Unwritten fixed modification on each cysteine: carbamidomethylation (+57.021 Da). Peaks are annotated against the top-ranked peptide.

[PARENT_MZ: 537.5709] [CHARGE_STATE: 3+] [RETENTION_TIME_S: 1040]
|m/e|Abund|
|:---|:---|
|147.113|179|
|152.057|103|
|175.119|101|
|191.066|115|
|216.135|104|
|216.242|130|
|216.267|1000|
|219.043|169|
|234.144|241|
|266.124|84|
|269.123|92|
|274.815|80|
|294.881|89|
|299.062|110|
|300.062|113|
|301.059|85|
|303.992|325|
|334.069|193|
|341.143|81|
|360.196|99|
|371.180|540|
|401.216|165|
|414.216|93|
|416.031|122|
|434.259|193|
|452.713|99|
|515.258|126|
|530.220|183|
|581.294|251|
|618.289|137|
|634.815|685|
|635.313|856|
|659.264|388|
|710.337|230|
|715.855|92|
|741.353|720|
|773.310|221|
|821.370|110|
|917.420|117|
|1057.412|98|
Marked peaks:
147.11  y1
216.14  y2-H2O
234.14  y2
269.12  b2-NH3
434.26  y4
530.22  b4
581.29  y5
659.26  b5
710.34  y6
773.31  b6
821.37  y7-NH3
Hits:
1) ERDEENQEM[+15.9949]SLSK | 0.99
Theoretical neutral mass: 1609.6890 Da | Precursor mass error: +1.2 ppm | Intensity explained: 25% | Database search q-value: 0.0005 | From protein: Nibrin (NBN, F6PSE2) | Location: 523-535 | Species: Bos taurus | Precursor neutral mass: 1609.691 Da

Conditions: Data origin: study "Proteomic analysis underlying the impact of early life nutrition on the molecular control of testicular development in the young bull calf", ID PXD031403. Sample source (organism): Bos taurus. The sample: material: testes parenchyma. Protease for the digest: trypsin. Mass spectrometer: Q Exactive. Fragmentation method: HCD.